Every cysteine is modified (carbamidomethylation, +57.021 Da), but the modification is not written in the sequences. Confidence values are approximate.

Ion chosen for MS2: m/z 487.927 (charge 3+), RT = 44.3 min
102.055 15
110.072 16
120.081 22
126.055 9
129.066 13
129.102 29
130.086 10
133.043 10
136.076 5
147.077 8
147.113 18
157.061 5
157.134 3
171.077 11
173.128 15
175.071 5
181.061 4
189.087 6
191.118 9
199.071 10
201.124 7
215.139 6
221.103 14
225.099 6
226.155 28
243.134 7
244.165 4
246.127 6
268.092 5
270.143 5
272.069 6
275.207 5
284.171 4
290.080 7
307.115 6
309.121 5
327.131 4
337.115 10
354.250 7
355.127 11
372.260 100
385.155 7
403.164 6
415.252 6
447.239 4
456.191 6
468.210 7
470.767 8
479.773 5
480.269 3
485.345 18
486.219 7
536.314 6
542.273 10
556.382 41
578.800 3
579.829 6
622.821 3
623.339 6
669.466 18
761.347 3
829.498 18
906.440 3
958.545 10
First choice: ESSSLECIAIPKK
Match confidence: 0.99
PTMs: only the fixed ones | Elemental formula: C62H108N16O22S | Calculated monoisotopic mass: 1460.7545 Da | Bond coverage: 10 of 12 | Protein: E3 SUMO-protein ligase ZNF451 (ZNF451, Q9Y4E5) | Protein positions: 435-447 | Taxon: Homo sapiens | Order taken from the database: E1-S3
Assigned peaks: a1 (102.055), y1-18 (129.102), y1-17 (130.086), Imm-C(cam) (133.043), internal SS-28 (147.077), y1 (147.113), internal SS-18 (157.061), internal SL-28 (173.128), internal SS (175.071), a2 (189.087), b2-18 (199.071), internal SL (201.124), internal LE-28 (215.139), internal PK (226.155), internal LE (243.134), internal EC-18 (272.069), y2 (275.207), internal EC (290.080), y3-18 (354.250), y3 (372.260), internal LEC-18 (385.155), internal LEC (403.164), y7^2+ (415.252), y8-18^2+ (470.767), y8^2+ (479.773), y4 (485.345), b5-18 (486.219), y9^2+ (536.314), y5 (556.382), y10^2+ (579.829), y6 (669.466), y7 (829.498), y8 (958.545)

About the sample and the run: Sample organism: Homo sapiens. Digestion of the proteins employed trypsin. Ion dissociation was performed by HCD.